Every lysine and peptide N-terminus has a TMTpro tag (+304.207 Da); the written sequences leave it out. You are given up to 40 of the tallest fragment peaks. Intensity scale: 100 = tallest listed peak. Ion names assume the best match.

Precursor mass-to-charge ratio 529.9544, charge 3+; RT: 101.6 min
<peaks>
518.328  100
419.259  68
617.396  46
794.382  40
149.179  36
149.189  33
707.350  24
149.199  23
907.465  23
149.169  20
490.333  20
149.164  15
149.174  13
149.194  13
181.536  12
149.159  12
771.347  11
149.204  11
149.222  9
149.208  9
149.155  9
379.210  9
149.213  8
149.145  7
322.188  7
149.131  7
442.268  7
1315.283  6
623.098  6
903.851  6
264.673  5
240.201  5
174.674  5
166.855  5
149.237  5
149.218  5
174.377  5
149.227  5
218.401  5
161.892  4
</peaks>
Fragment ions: {"y2": 322.188, "y7": 771.347, "b1": 419.259, "b2": 518.328, "b3": 617.396, "y7-CH4SO": 707.350, "y8-CH4SO": 794.382, "y9-CH4SO": 907.465, "a2": 490.333}
Match: NVVLSGGSTM(+15.99)FR (fairly high)
Mods: oxidation on M10; Calculated monoisotopic mass: 1586.8411 Da; Mass error: +0.2 ppm; Share of listed intensity explained: 51%; Cleavages seen: 5 of 11; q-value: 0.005; Protein match: Actin-related protein 3B (Actr3b, Q641P0)

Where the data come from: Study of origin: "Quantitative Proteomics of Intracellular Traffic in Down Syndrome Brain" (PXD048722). The sample derives from Mus musculus. Recorded for this sample: strain: Ts65Dn x B6C3F1 offspring; material: cerebral cortex synaptic fraction; extract: Triton-insoluble synaptic fraction. Cleavage enzyme: trypsin. What were the spectra measured on? Orbitrap Fusion.